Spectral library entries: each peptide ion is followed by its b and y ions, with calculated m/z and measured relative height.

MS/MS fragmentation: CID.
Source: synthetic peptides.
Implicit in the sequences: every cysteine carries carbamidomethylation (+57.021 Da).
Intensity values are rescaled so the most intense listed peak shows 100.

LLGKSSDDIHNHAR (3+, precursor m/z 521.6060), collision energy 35
175.119 : 2 (y1+)
227.175 : 7 (b2+)
246.156 : 4 (y2+)
249.133 : 1 (y4++)
250.166 : 1 (b5++)
284.197 : 1 (b3+)
293.682 : 1 (b6++)
317.662 : 20 (y5++)
351.195 : 1 (b7++)
374.204 : 84 (y6++)
383.215 : 7 (y3+)
408.709 : 2 (b8++)
412.292 : 3 (b4+)
431.718 : 20 (y7++)
465.251 : 1 (b9++)
489.231 : 4 (y8++)
497.258 : 31 (y4+)
532.747 : 5 (y9++)
533.780 : 4 (b10++)
576.263 : 35 (y10++)
586.356 : 1 (b6+)
590.801 : 5 (b11++)
634.317 : 10 (y5+)
640.311 : 6 (y11++)
659.331 : 4 (b12++)
668.821 : 100 (y12++)
694.849 : 6 (b13++)
701.383 : 11 (b7+)
725.363 : 4 (y13++)
747.401 : 2 (y6+)
816.410 : 35 (b8+)
862.428 : 3 (y7+)
929.494 : 5 (b9+)
977.455 : 1 (y8+)
1064.487 : 1 (y9+)
1066.553 : 1 (b10+)
1151.519 : 1 (y10+)
1180.596 : 1 (b11+)

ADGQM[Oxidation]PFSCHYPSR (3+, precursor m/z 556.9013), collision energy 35
175.119 : 1 (y1+)
180.106 : 1 (y3++)
187.071 : 2 (b2+)
244.093 : 2 (b3+)
262.151 : 1 (y2+)
330.167 : 1 (y5++)
359.204 : 4 (y3+)
372.151 : 1 (b4+)
410.182 : 2 (y6++)
453.698 : 10 (y7++)
519.187 : 6 (b5+)
522.267 : 3 (y4+)
527.232 : 5 (y8++)
575.759 : 100 (y9++)
616.240 : 1 (b6+)
649.276 : 54 (y10++)
655.750 : 1 (b11++)
659.326 : 1 (y5+)
704.276 : 1 (b12++)
713.306 : 2 (y11++)
741.816 : 27 (y12++)
747.792 : 1 (b13++)
763.308 : 1 (b7+)
799.330 : 4 (y13++)
819.357 : 1 (y6+)
850.340 : 1 (b8+)
906.389 : 1 (y7+)
1010.371 : 1 (b9+)
1053.457 : 1 (y8+)
1147.430 : 1 (b10+)
1150.510 : 1 (y9+)
1310.493 : 1 (b11+)

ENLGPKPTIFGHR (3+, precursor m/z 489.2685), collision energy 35
175.119 : 6 (y1+)
185.103 : 3 (y3++)
244.093 : 10 (b2+)
258.638 : 56 (y4++)
312.178 : 11 (y2+)
315.180 : 8 (y5++)
320.177 : 1 (b6++)
357.177 : 5 (b3+)
369.199 : 77 (y3+)
414.198 : 16 (b4+)
414.230 : 16 (y7++)
419.227 : 2 (b8++)
475.769 : 7 (b9++)
478.277 : 30 (y8++)
511.251 : 1 (b5+)
516.268 : 100 (y4+)
526.804 : 29 (y9++)
549.303 : 3 (b10++)
555.314 : 74 (y10++)
577.814 : 1 (b11++)
611.856 : 27 (y11++)
629.352 : 7 (y5+)
639.346 : 2 (b6+)
646.343 : 5 (b12++)
668.878 : 7 (y12++)
730.399 : 2 (y6+)
736.399 : 1 (b7+)
827.452 : 5 (y7+)
837.446 : 5 (b8+)
950.531 : 9 (b9+)
955.547 : 1 (y8+)
1097.599 : 1 (b10+)
1154.620 : 1 (b11+)

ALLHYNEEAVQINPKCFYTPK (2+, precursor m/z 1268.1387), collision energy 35
435.271 : 6 (b4+)
508.277 : 2 (y4+)
598.335 : 14 (b5+)
634.329 : 1 (y10++)
655.345 : 8 (y5+)
698.358 : 1 (y11++)
712.378 : 8 (b6+)
748.381 : 1 (b13++)
796.907 : 2 (b14++)
815.376 : 17 (y6+)
841.420 : 16 (b7+)
912.453 : 17 (y15++)
943.471 : 5 (y7+)
970.463 : 31 (b8+)
1014.504 : 5 (b17++)
1040.523 : 59 (y8+)
1041.500 : 100 (b9+)
1051.007 : 2 (y17++)
1140.568 : 77 (b10+)
1154.566 : 69 (y9+)
1176.078 : 4 (y19++)
1195.086 : 2 (b20++)
1232.620 : 5 (y20++)
1268.627 : 2 (b11+)
1381.711 : 55 (b12+)
1395.709 : 37 (y11+)
1494.777 : 19 (y12+)
1495.754 : 83 (b13+)
1565.814 : 18 (y13+)
1592.807 : 2 (b14+)
1694.857 : 11 (y14+)
1720.902 : 5 (b15+)
1823.900 : 6 (y15+)
1880.932 : 1 (b16+)
1937.943 : 9 (y16+)

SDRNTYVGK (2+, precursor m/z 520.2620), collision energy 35
147.113 : 1 (y1+)
203.066 : 1 (b2+)
204.134 : 36 (y2+)
237.109 : 1 (b4++)
284.160 : 1 (y5++)
287.633 : 1 (b5++)
303.203 : 19 (y3+)
341.182 : 1 (y6++)
359.167 : 4 (b3+)
369.164 : 1 (b6++)
419.233 : 71 (y7++)
447.209 : 2 (b8++)
466.266 : 12 (y4+)
473.210 : 5 (b4+)
567.314 : 3 (y5+)
574.258 : 6 (b5+)
681.357 : 5 (y6+)
737.321 : 34 (b6+)
836.390 : 100 (b7+)
837.458 : 34 (y7+)
893.411 : 39 (b8+)
952.485 : 1 (y8+)

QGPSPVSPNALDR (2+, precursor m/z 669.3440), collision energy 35
283.140 : 1 (b3+)
290.146 : 4 (y2+)
343.185 : 1 (y6++)
370.172 : 3 (b4+)
386.701 : 1 (y7++)
403.230 : 7 (y3+)
436.235 : 1 (y8++)
467.225 : 1 (b5+)
474.267 : 3 (y4+)
484.762 : 39 (y9++)
528.278 : 1 (y10++)
566.293 : 7 (b6+)
576.804 : 30 (y11++)
588.310 : 2 (y5+)
605.315 : 7 (y12++)
653.325 : 4 (b7+)
685.363 : 50 (y6+)
750.378 : 1 (b8+)
772.395 : 100 (y7+)
864.421 : 1 (b9+)
871.463 : 7 (y8+)
935.458 : 1 (b10+)
968.516 : 36 (y9+)
1048.542 : 1 (b11+)
1055.548 : 2 (y10+)
1152.601 : 3 (y11+)
1163.569 : 2 (b12+)
1209.622 : 1 (y12+)

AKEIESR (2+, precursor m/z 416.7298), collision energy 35
175.119 : 5 (y1+)
200.139 : 19 (b2+)
252.642 : 1 (y4++)
262.151 : 24 (y2+)
286.158 : 3 (b5++)
329.182 : 100 (b3+)
329.674 : 14 (b6++)
381.211 : 23 (y6++)
391.194 : 12 (y3+)
442.266 : 3 (b4+)
504.278 : 31 (y4+)
571.309 : 12 (b5+)
633.320 : 94 (y5+)
658.341 : 1 (b6+)
761.415 : 1 (y6+)

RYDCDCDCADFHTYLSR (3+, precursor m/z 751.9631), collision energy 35
262.151 : 4 (y2+)
298.118 : 1 (b4++)
320.172 : 4 (b2+)
320.177 : 4 (y5++)
355.632 : 3 (b5++)
375.235 : 9 (y3+)
388.706 : 15 (y6++)
435.199 : 26 (b3+)
462.240 : 35 (y7++)
493.161 : 6 (b7++)
519.754 : 7 (y8++)
538.298 : 41 (y4+)
555.272 : 5 (y9++)
573.176 : 6 (b8++)
595.229 : 12 (b4+)
608.694 : 4 (b9++)
635.288 : 60 (y10++)
639.346 : 100 (y5+)
666.208 : 10 (b10++)
710.256 : 43 (b5+)
739.742 : 1 (b11++)
772.816 : 19 (y12++)
776.405 : 52 (y6+)
808.272 : 29 (b12++)
830.330 : 2 (y13++)
858.795 : 23 (b13++)
870.287 : 11 (b6+)
910.345 : 21 (y14++)
923.473 : 26 (y7+)
940.327 : 9 (b14++)
967.859 : 4 (y15++)
985.314 : 68 (b7+)
996.869 : 14 (b15++)
1038.500 : 30 (y8+)
1040.385 : 10 (b16++)
1049.390 : 4 (y16++)
1109.537 : 11 (y9+)
1145.344 : 7 (b8+)
1216.382 : 9 (b9+)
1269.568 : 4 (y10+)
1331.409 : 61 (b10+)
1384.595 : 1 (y11+)
1478.477 : 23 (b11+)
1544.626 : 1 (y12+)
1615.536 : 1 (b12+)

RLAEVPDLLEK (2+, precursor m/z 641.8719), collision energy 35
270.192 : 1 (b2+)
276.155 : 13 (y2+)
285.174 : 1 (b5++)
333.700 : 1 (b6++)
341.230 : 1 (b3+)
389.239 : 10 (y3+)
391.214 : 1 (b7++)
407.239 : 1 (y7++)
447.756 : 7 (b8++)
470.272 : 19 (b4+)
502.324 : 65 (y4+)
504.298 : 3 (b9++)
507.279 : 1 (y9++)
563.821 : 1 (y10++)
569.341 : 34 (b5+)
617.350 : 1 (y5+)
666.393 : 1 (b6+)
714.403 : 19 (y6+)
781.420 : 100 (b7+)
813.472 : 10 (y7+)
894.504 : 40 (b8+)
942.514 : 1 (y8+)
1007.588 : 46 (b9+)
1013.551 : 2 (y9+)
1126.635 : 5 (y10+)
1136.631 : 38 (b10+)

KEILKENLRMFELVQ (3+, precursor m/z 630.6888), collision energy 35
246.145 : 1 (y2+)
258.145 : 1 (b2+)
306.708 : 1 (b5++)
359.229 : 1 (y3+)
371.229 : 1 (b3+)
428.250 : 1 (b7++)
461.744 : 1 (y7++)
484.313 : 1 (b4+)
488.271 : 1 (y4+)
518.286 : 1 (y8++)
562.843 : 1 (b9++)
575.308 : 1 (y9++)
612.408 : 3 (b5+)
701.897 : 1 (b11++)
703.877 : 1 (y11++)
741.451 : 1 (b6+)
760.419 : 1 (y12++)
766.380 : 4 (y6+)
766.419 : 4 (b12++)
816.961 : 1 (y13++)
822.961 : 24 (b13++)
855.493 : 1 (b7+)
872.495 : 100 (b14++)
881.482 : 6 (y14++)
922.482 : 1 (y7+)
968.578 : 1 (b8+)
1035.566 : 1 (y8+)
1124.679 : 1 (b9+)
1149.609 : 1 (y9+)
1255.719 : 1 (b10+)
1402.787 : 1 (b11+)

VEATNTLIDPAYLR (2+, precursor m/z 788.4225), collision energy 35
229.118 : 1 (b2+)
288.203 : 5 (y2+)
300.155 : 3 (b3+)
401.203 : 3 (b4+)
424.237 : 1 (y7++)
451.266 : 6 (y3+)
515.246 : 5 (b5+)
522.303 : 2 (y4+)
531.303 : 1 (y9++)
588.325 : 1 (y10++)
616.294 : 7 (b6+)
619.356 : 68 (y5+)
638.848 : 1 (y11++)
674.367 : 5 (y12++)
729.378 : 19 (b7+)
734.383 : 100 (y6+)
738.888 : 1 (y13++)
842.462 : 21 (b8+)
847.467 : 93 (y7+)
957.489 : 25 (b9+)
960.551 : 39 (y8+)
1054.542 : 1 (b10+)
1061.599 : 21 (y9+)
1125.579 : 3 (b11+)
1175.642 : 15 (y10+)
1276.690 : 8 (y11+)
1288.642 : 6 (b12+)
1347.727 : 5 (y12+)
1401.726 : 3 (b13+)